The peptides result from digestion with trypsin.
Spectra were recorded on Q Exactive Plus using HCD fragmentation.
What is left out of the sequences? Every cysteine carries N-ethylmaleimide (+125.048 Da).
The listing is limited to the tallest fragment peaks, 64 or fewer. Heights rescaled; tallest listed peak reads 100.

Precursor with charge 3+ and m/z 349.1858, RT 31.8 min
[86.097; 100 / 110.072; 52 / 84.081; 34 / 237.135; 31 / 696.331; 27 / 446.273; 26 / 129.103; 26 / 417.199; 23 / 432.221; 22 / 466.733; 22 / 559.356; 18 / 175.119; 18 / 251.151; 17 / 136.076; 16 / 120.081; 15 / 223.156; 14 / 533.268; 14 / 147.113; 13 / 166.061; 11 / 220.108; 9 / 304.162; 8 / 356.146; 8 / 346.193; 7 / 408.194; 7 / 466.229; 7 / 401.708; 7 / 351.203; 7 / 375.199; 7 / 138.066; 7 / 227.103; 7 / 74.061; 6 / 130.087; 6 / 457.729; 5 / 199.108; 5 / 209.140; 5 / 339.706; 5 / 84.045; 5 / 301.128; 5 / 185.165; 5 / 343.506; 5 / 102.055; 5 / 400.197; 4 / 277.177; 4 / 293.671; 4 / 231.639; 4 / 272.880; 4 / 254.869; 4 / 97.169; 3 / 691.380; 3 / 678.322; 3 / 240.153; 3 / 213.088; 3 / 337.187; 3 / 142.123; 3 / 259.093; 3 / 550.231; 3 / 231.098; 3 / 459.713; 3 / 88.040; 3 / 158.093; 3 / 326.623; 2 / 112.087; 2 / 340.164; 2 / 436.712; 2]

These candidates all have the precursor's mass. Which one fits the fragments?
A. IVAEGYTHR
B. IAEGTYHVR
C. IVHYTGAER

It is C, IVHYTGAER.

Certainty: confident, 99%
Fragment assignments:
* 74.061 = Imm-T
* 84.045 = Imm-E-H2O
* 86.097 = Imm-L/I
* 102.055 = Imm-E
* 110.072 = Imm-H
* 112.087 = Imm-R-NH3
* 136.076 = Imm-Y
* 158.093 = y_1-NH3+
* 175.119 = y_1+
* 185.165 = a_2+
* 209.140 = internal VH-CO
* 237.135 = internal VH
* 301.128 = internal HY
* 304.162 = y_2+
* 375.199 = y_3+
* 400.197 = internal VHY
* 408.194 = y_7-H2O++
* 417.199 = y_7++
* 432.221 = y_4+
* 457.729 = y_8-H2O++
* 466.733 = y_8++
* 533.268 = y_5+
* 678.322 = y_6-H2O+
* 696.331 = y_6+